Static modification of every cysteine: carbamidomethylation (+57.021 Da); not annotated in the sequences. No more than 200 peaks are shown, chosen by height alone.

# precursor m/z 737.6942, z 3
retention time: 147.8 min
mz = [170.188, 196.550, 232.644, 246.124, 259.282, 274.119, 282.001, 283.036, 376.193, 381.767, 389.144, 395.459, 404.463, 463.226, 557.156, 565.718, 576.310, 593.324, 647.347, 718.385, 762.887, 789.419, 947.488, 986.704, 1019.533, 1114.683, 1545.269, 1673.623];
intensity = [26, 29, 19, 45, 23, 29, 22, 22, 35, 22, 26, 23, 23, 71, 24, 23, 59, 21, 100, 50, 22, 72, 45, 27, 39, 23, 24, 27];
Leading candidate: SWDSLAEAFSVASAAAALSSNR (90%)
Modifications: none | Chemical formula: C95H147N27O34 | Theoretical neutral mass: 2210.0604 Da | Intensity explained: 55% | Bond coverage: 9 of 21 | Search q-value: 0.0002 | Order not fixed by the main ion series: S1-W2, S4-A12, S13-A14, S20-R22
Peak annotations: [(376.19, "y3"), (463.23, "y4"), (576.31, "y5"), (647.35, "y6"), (718.39, "y7"), (789.42, "y8"), (947.49, "y10"), (274.12, "b2"), (389.14, "b3"), (246.12, "a2")]

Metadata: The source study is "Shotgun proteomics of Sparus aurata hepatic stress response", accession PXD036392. Sample origin: Sparus aurata. Peptides were generated by digestion with trypsin. Instrument for these spectra: Q Exactive.